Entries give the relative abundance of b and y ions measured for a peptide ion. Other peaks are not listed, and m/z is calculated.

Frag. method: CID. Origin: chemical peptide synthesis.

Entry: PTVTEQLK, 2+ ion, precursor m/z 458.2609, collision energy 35
147.113	40 [y1]
199.108	230 [b2]
260.197	20 [y2]
298.176	50 [b3]
359.211	30 [y6^2]
388.255	80 [y3]
399.224	80 [b4]
409.735	50 [y7^2]
517.298	130 [y4]
528.266	80 [b5]
618.346	610 [y5]
656.325	80 [b6]
717.414	1000 [y6]
769.409	50 [b7]
818.462	410 [y7]

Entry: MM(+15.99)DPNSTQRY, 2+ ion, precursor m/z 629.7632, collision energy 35
279.083	240 [b2]
327.664	20 [y5^2]
338.182	170 [y2]
394.110	490 [b3]
433.212	70 [y7^2]
466.241	180 [y3]
491.163	70 [b4]
539.226	520 [b9^2]
564.243	160 [y9^2]
567.289	170 [y4]
605.206	80 [b5]
654.321	130 [y5]
692.238	70 [b6]
768.363	50 [y6]
793.286	70 [b7]
865.416	1000 [y7]
921.344	90 [b8]
980.443	850 [y8]
1127.479	40 [y9]

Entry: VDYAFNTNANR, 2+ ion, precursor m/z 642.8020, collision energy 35
215.103	30 [b2]
289.162	110 [y2]
360.199	110 [y3]
378.166	250 [b3]
418.704	30 [y7^2]
449.203	280 [b4]
474.242	240 [y4]
535.754	790 [y9^2]
575.290	350 [y5]
593.268	60 [y10^2]
596.271	380 [b5]
689.333	910 [y6]
710.314	150 [b6]
811.362	80 [b7]
836.401	1000 [y7]
907.438	440 [y8]
925.405	40 [b8]
996.442	80 [b9]
1070.501	130 [y9]
1110.485	50 [b10]
1185.528	20 [y10]

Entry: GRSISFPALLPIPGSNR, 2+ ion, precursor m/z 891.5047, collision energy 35
301.162	35 [b3]
376.194	12 [y3]
408.722	24 [b8^2]
414.246	24 [b4]
433.215	35 [y4]
465.264	47 [b9^2]
483.790	59 [y9^2]
501.278	59 [b5]
530.268	482 [y5]
567.835	24 [y11^2]
643.352	24 [y6]
648.346	129 [b6]
740.405	765 [y7]
741.427	212 [y14^2]
745.399	24 [b7]
784.943	12 [y15^2]
816.436	82 [b8]
853.489	282 [y8]
862.994	165 [y16^2]
929.520	200 [b9]
966.573	118 [y9]
1037.610	71 [y10]
1042.604	518 [b10]
1134.663	1000 [y11]
1139.657	12 [b11]
1252.741	682 [b12]
1281.731	177 [y12]
1368.763	224 [y13]
1406.815	35 [b14]
1481.848	94 [y14]
1493.848	24 [b15]
1568.880	200 [y15]
1607.890	141 [b16]

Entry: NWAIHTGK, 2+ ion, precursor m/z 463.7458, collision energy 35
147.113	30 [y1]
204.134	30 [y2]
301.130	300 [b2]
305.182	70 [y3]
372.167	250 [b3]
406.724	120 [y7^2]
442.241	160 [y4]
485.251	30 [b4]
555.325	240 [y5]
622.310	40 [b5]
626.362	1000 [y6]
723.357	30 [b6]
780.379	50 [b7]
812.441	20 [y7]

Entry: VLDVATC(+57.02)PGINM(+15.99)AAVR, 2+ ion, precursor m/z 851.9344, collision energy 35
274.187	10 [y2]
328.187	30 [b3]
345.224	10 [y3]
416.262	10 [y4]
427.255	30 [b4]
498.292	50 [b5]
563.297	20 [y5]
599.340	50 [b6]
638.810	20 [y12^2]
677.340	170 [y6]
688.345	50 [y13^2]
745.858	30 [y14^2]
759.371	320 [b7]
790.424	20 [y7]
913.445	10 [b9]
944.498	1000 [y9]
1026.529	80 [b10]
1104.529	270 [y10]
1205.577	230 [y11]
1276.614	130 [y12]
1287.607	20 [b12]
1358.644	20 [b13]
1429.681	20 [b14]
1528.750	40 [b15]

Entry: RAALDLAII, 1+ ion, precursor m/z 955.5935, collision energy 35
412.267	50 [b4]
429.307	30 [y4]
527.294	1000 [b5]
640.378	70 [b6]
711.415	120 [b7]
824.499	230 [b8]